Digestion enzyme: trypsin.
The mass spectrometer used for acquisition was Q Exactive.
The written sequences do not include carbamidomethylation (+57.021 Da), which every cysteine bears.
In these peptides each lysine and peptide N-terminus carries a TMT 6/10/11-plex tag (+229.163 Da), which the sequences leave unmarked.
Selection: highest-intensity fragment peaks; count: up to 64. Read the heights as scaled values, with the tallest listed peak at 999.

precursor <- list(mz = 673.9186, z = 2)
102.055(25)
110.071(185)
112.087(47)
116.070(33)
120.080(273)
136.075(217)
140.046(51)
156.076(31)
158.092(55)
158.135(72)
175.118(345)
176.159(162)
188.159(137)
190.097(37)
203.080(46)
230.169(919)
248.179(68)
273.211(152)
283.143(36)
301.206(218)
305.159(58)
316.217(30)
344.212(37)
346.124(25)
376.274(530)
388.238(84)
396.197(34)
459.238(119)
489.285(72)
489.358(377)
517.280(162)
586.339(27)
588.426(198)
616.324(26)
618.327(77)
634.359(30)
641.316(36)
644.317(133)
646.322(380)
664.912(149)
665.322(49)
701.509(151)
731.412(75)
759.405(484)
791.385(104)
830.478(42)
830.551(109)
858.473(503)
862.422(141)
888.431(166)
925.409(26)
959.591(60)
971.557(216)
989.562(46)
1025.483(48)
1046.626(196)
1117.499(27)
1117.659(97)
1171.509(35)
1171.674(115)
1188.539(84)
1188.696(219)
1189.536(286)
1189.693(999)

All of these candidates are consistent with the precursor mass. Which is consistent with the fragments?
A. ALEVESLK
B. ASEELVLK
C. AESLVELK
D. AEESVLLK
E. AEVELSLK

Option B: ASEELVLK.

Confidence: high, 99%
Fragment ions:
102.055  immonium E
230.169  tag ion
273.211  a(1)
301.206  b(1)
346.124  SEE internal
376.274  y(1)
388.238  b(2)
489.285  a(3)
489.358  y(2)
517.280  b(3)
588.426  y(3)
618.327  a(4)
646.322  b(4)
664.912  parent-18(2+)
701.509  y(4)
731.412  a(5)
759.405  b(5)
830.478  a(6)
830.551  y(5)
858.473  b(6)
959.591  y(6)
971.557  b(7)
1046.626  y(7)